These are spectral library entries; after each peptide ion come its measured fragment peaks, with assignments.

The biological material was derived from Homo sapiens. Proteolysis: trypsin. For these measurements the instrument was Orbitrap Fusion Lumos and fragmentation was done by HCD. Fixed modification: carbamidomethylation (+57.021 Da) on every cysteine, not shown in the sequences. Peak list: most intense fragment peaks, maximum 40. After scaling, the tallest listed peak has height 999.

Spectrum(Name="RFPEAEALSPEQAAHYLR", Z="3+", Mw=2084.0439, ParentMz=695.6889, data=[(110.072, 437, "H immonium"), (120.081, 304, "F immonium"), (129.102, 515), (136.076, 308, "Y immonium"), (147.114, 362), (169.097, 281), (175.120, 489, "y1"), (199.109, 321, "int(PE-CO)"), (201.086, 272, "int(EA)"), (201.123, 312, "int(LS)"), (227.104, 355, "int(PE)"), (236.229, 274), (244.167, 281), (272.163, 287, "int(ALS)"), (330.181, 265, "y5^2"), (451.272, 289, "y3"), (473.255, 348), (542.783, 523, "y9^2"), (551.292, 278), (588.331, 260, "y4"), (595.789, 739), (659.365, 386, "y5"), (663.815, 254), (677.858, 330), (730.359, 928, "b6"), (801.391, 999, "b7"), (817.501, 314), (858.463, 482, "y7"), (886.473, 423), (914.466, 422, "b8"), (957.517, 264), (972.471, 334), (973.525, 407), (988.480, 287), (1001.505, 759, "b9"), (1022.479, 312), (1084.554, 971, "y9"), (1094.536, 378), (1171.597, 443, "y10"), (1945.300, 263)])
Chance of being right: 99%